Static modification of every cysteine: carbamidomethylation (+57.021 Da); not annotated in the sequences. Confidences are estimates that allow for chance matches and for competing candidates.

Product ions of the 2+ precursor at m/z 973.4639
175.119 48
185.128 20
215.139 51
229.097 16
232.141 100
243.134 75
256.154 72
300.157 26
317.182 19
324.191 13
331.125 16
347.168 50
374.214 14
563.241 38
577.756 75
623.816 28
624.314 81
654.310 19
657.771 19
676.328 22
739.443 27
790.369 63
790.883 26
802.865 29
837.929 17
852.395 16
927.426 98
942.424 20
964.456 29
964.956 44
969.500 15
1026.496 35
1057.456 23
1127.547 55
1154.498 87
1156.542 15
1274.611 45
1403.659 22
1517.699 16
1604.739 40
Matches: {"ELVSNEFTVHNITDDGR": 0.99}
PTMs: none | Calculated monoisotopic mass: 1944.9177 Da | Intensity explained: 61% | Backbone bonds with an ion: 14 of 16 | Taxon: Myxococcus xanthus | Measured neutral mass: 1944.913 Da
Peak annotations: {"y1": 175.119, "y2": 232.141, "y3": 347.168, "y5": 563.241, "y6": 676.328, "y7": 790.369, "y8": 927.426, "y9": 1026.496, "y10": 1127.547, "y11": 1274.611, "y12": 1403.659, "y13": 1517.699, "y14": 1604.739, "y14²⁺": 802.865, "y15²⁺": 852.395, "b2": 243.134, "b3-H2O": 324.191, "b6-H2O": 654.310, "a2": 215.139, "precursor-H2O²⁺": 964.456, "precursor-NH3²⁺": 964.956, "int. SNE": 331.125}

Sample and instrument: The sample originates from Myxococcus xanthus DK 1622. The sample: strain: DK1622 derivative. Protease: trypsin. Instrument used: Q Exactive.